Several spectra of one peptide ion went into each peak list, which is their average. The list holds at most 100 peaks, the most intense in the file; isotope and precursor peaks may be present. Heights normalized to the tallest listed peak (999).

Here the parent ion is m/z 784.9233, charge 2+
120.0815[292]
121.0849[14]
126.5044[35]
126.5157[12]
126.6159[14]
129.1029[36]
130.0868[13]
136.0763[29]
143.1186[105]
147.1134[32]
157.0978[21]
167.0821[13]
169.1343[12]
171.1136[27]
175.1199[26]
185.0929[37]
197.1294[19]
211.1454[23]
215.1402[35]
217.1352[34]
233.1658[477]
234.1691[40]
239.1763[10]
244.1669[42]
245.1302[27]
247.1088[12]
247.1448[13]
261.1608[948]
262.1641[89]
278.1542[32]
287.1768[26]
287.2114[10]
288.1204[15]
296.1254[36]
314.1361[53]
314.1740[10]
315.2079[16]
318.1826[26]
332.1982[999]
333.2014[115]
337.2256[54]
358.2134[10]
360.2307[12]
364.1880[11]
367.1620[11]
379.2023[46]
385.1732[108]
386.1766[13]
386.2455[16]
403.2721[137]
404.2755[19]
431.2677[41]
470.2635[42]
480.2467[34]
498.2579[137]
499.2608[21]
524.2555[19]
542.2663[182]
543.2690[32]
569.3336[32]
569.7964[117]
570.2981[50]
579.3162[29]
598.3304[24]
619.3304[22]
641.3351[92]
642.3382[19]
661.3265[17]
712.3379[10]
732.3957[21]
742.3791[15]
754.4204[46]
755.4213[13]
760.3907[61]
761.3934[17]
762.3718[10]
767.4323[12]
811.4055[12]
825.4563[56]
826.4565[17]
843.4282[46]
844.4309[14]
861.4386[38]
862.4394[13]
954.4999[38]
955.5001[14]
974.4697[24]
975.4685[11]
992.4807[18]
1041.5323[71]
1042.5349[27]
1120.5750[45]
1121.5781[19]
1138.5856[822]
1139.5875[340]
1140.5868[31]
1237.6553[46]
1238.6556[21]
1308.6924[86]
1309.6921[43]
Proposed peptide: FLAVPSEALVYTMK
Certainty: almost certain, 99%
Not ruled out: none in contention
Formula: C74H117N15O20S
Theoretical neutral mass: 1567.8320 Da
Bonds covered: 12 of 13
Order not fixed by the main ion series: F1-L2
Fragment annotation: 120.0815 immonium F; 121.0849 immonium F isotope; 129.1029 y(1)-H2O; 130.0868 y(1)-NH3; 136.0763 immonium Y; 143.1186 AV-CO internal; 147.1134 y(1); 157.0978 PS-CO internal; 167.0821 PS-H2O internal; 169.1343 VP-CO internal; 171.1136 AV internal; 185.0929 PS internal; 197.1294 VP internal; 233.1658 a(2); 234.1691 a(2) isotope; 261.1608 b(2); 262.1641 b(2) isotope; 278.1542 y(2); 288.1204 SEA internal; 296.1254 PSE-H2O internal; 314.1361 PSE internal; 314.1740 EAL internal; 332.1982 b(3); 333.2014 b(3) isotope; 364.1880 VYT internal; 379.2023 y(3); 385.1732 PSEA internal; 386.1766 PSEA internal isotope; 403.2721 a(4); 404.2755 a(4) isotope; 431.2677 b(4); 498.2579 PSEAL internal; 499.2608 PSEAL internal isotope; 524.2555 y(4)-H2O; 542.2663 y(4); 543.2690 y(4) isotope; 569.7964 y(10)(2+); 570.2981 y(10)(2+) isotope; 619.3304 y(11)(2+); 641.3351 y(5); 642.3382 y(5) isotope; 754.4204 y(6); 755.4213 y(6) isotope; 825.4563 y(7); 826.4565 y(7) isotope; 954.4999 y(8); 955.5001 y(8) isotope; 1041.5323 y(9); 1042.5349 y(9) isotope; 1120.5750 y(10)-H2O; 1121.5781 y(10)-H2O isotope; 1138.5856 y(10); 1139.5875 y(10) isotope; 1140.5868 y(10) 2nd isotope; 1237.6553 y(11); 1238.6556 y(11) isotope; 1308.6924 y(12); 1309.6921 y(12) isotope

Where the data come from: Origin (species): Escherichia coli. Spectra were acquired by HCD fragmentation.